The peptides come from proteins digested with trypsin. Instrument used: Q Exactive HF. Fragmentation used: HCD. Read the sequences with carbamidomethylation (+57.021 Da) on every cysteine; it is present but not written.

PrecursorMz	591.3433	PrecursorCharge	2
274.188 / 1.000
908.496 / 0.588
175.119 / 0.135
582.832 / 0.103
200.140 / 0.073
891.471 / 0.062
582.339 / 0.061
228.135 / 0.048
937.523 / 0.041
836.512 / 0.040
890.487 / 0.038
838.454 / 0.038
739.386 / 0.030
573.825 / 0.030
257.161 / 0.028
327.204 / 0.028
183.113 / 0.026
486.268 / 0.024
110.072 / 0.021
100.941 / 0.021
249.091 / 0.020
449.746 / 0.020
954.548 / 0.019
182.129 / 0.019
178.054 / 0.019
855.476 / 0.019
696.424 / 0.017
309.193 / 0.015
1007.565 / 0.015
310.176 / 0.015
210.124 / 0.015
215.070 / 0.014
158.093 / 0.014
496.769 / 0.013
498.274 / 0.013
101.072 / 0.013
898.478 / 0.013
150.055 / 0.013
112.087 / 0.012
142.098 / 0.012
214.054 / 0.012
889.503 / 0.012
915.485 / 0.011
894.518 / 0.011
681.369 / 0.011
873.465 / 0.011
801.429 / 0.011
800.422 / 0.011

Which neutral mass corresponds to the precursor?
In daltons, 1180.672, from (m/z − 1.00728) × 2.

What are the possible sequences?
QVVVNRPDVR
ID confidence: 99%

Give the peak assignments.
y2 = 274.19 | b8 = 908.50 | y1 = 175.12 | p-NH3 2+ = 582.83 | a2 = 200.14 | b8-NH3 = 891.47 | p-H2O 2+ = 582.34 | b2 = 228.14 | y8-NH3 = 937.52 | b8-H2O = 890.49 | y7-NH3 = 838.45 | y6-NH3 = 739.39 | y2-NH3 = 257.16 | b3 = 327.20 | y4 = 486.27 | y8 = 954.55 | y7 = 855.48 | b3-H2O = 309.19 | b9 = 1007.57 | b3-NH3 = 310.18 | b2-H2O = 210.12 | y1-NH3 = 158.09 | a1 = 101.07 | immonium R-NH3 = 112.09

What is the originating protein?
ATP-dependent zinc metalloprotease FtsH (ftsH, A0A0S4KSK5), residues 318 to 327.